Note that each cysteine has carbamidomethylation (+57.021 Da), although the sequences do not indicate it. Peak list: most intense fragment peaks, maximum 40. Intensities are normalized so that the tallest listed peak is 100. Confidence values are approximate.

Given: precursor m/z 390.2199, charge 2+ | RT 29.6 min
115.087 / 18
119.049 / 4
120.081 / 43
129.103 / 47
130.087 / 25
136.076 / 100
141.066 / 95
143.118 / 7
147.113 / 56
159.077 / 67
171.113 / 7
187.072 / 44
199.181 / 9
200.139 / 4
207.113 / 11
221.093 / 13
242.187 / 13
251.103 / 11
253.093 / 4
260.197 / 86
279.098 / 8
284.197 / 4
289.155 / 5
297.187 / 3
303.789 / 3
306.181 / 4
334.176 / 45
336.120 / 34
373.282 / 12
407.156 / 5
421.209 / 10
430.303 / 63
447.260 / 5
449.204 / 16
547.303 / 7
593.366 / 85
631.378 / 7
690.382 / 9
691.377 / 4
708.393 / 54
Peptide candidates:
#1 ADYGILK 99%
Explained intensity: 78%
Cleavages seen: 6 of 6
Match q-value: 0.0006
From protein: Golgi apparatus protein 1-like isoform X1 (LOC116292546, A0A6P8HIS0)
Location: 345-351
Observed mass: 778.425 Da
Stretches of unproven order: none
Peak assignments:
ion	m/z
y1-H2O	129.103
y1-NH3	130.087
imm Y	136.076
internal GI-CO	143.118
y1	147.113
a2	159.077
internal GI	171.113
b2	187.072
internal YG	221.093
y2-H2O	242.187
internal DY-CO	251.103
y2	260.197
internal DY	279.098
internal GIL	284.197
y5^2+	297.187
internal YGI	334.176
internal DYG	336.120
y3	373.282
b4	407.156
y4	430.303
internal YGIL	447.260
internal DYGI	449.204
y5	593.366
y6-H2O	690.382
y6	708.393

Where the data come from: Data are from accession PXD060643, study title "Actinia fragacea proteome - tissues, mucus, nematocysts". The sample material stems from Actinia fragacea. Conditions of this sample: extract: SDT buffer protein extract, trypsin digest. The protease here was trypsin. The mass spectrometer used was Q Exactive HF, with HCD as the fragmentation method.